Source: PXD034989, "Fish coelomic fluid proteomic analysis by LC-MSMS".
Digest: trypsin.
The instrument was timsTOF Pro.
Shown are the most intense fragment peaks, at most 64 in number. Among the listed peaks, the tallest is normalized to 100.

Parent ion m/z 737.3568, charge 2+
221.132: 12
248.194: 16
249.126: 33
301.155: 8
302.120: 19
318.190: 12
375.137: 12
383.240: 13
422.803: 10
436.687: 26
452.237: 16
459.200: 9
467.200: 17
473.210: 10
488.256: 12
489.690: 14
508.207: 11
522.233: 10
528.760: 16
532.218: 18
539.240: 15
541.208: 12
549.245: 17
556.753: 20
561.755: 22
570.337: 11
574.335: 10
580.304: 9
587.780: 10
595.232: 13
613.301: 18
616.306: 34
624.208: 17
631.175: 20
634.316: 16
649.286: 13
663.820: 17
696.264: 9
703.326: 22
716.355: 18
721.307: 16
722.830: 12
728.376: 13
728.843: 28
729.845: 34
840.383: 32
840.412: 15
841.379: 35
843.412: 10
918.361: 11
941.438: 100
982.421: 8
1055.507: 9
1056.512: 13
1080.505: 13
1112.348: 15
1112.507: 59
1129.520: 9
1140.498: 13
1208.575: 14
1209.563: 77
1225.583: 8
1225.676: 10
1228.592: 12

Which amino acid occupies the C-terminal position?
Lysine, written K.

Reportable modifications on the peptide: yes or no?
No.

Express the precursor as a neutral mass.
That works out to 1472.699 Da: (m/z − 1.00728) × 2.

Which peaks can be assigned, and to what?
221.132	a2
249.126	b2
383.240	y3
556.753	y10++
613.301	y11++
616.306	b6-H2O
634.316	b6
728.843	p-NH3++
840.383	y7
841.379	y7 M+1
941.438	y8
1055.507	y9
1112.507	y10
1208.575	y11-NH3
1225.583	y11

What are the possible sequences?
- TFLGNTNNNDHVK	99%